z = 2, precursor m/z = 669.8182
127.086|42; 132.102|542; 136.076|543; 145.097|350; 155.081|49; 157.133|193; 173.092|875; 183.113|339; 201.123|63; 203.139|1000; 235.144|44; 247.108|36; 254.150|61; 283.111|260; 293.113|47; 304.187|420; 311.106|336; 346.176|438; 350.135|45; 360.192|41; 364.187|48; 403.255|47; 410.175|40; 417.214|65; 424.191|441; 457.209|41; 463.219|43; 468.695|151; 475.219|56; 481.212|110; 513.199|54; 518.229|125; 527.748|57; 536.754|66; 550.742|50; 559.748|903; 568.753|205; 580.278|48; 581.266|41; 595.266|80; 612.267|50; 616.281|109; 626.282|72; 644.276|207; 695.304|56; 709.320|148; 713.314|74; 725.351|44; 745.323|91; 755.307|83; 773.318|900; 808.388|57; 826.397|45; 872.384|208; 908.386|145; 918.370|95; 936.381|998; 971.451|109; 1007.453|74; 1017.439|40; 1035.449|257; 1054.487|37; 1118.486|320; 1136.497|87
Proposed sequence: M[+15.9949]YLGYEYVTAI
Probability correct: 0.99
Theoretical neutral mass: 1337.6213 Da | Share of listed intensity explained: 80% | Bonds covered: 9 of 10 | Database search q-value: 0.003 | From protein: Serotransferrin (TF, P02787) | Organism: Homo sapiens | Order not fixed by the main ion series: M1-Y2
Peak identities: 132.102 (y1); 203.139 (y2); 304.187 (y3); 403.255 (y4); 311.106 (b2); 424.191 (b3); 481.212 (b4); 644.276 (b5); 773.318 (b6); 936.381 (b7); 1035.449 (b8); 1136.497 (b9); 247.108 (b2-CH4SO); 360.192 (b3-CH4SO); 417.214 (b4-CH4SO); 580.278 (b5-CH4SO); 709.320 (b6-CH4SO); 755.307 (b6-H2O); 872.384 (b7-CH4SO); 918.370 (b7-H2O); 971.451 (b8-CH4SO); 1017.439 (b8-H2O); 1118.486 (b9-H2O); 283.111 (a2); 616.281 (a5); 745.323 (a6); 908.386 (a7); 1007.453 (a8); 145.097 (internal TA-CO); 155.081 (internal TA-H2O); 173.092 (internal TA); 183.113 (internal VT-H2O); 201.123 (internal VT); 293.113 (internal YE); 346.176 (internal YVT-H2O); 350.135 (internal GYE); 364.187 (internal YVT); 463.219 (internal LGYE); 513.199 (internal GYEY); 136.076 (imm(Y))

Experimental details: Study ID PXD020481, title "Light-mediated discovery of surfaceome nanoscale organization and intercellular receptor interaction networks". Sample details: organism: Homo sapiens; material: purified holo-transferrin coupled to thiorhodamine singlet oxygen generator; biocytin-hydrazide: none; method: nanoLC reversed phase C18, Orbitrap Fusion Lumos, data-dependent acquisition. Digest: trypsin. Fragmentation used: HCD.